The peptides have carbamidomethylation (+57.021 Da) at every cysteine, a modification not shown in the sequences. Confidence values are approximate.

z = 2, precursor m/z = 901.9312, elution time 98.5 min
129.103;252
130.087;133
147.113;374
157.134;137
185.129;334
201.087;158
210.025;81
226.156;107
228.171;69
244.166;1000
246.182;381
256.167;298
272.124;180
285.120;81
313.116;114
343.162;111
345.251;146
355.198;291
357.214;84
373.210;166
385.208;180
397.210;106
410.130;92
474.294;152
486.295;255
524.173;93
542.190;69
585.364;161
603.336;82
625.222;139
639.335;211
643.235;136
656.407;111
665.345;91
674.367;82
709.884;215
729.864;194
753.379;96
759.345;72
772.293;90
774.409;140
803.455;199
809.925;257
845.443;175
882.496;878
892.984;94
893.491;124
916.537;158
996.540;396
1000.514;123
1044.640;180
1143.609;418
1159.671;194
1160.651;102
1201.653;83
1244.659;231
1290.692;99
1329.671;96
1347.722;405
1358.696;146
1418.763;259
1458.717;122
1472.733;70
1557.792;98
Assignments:
* 147.113 = y1+
* 244.166 = y2+
* 373.210 = y3+
* 486.295 = y4+
* 585.364 = y5+
* 656.407 = y6+
* 882.496 = y8+
* 996.540 = y9+
* 1143.609 = y10+
* 1244.659 = y11+
* 1358.696 = y12+
* 1472.733 = y13+
* 129.103 = y1-H2O+
* 130.087 = y1-NH3+
* 226.156 = y2-H2O+
* 355.198 = y3-H2O+
* 313.116 = b4-H2O+
* 542.190 = b6-NH3+
* 643.235 = b7-NH3+
* 201.087 = int. EA
* 397.210 = int. PEAV
* 639.335 = int. PEAVLE
Sequence: GDGTNNTFNPEAVLEPK 99%
Theoretical neutral mass: 1801.8483 Da | Intensity explained: 48% | Cleavages seen: 12 of 16 | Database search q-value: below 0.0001
Probably co-isolated: LAAEAGMDKLSLEEVVK/2 at m/z 901.98, with b2+ 185.129, y2+ 246.182, b3+ 256.167, y3+ 345.251, b4+ 385.208, y4+ 474.294, y5+ 603.336, y7+ 803.455, y8+ 916.537, b10+ 1000.514, y9+ 1044.640, b13+ 1329.671, y12+ 1347.722, y13+ 1418.763, b14+ 1458.717, b15+ 1557.792

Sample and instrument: enzyme=trypsin. Acquisition instrument: Q Exactive.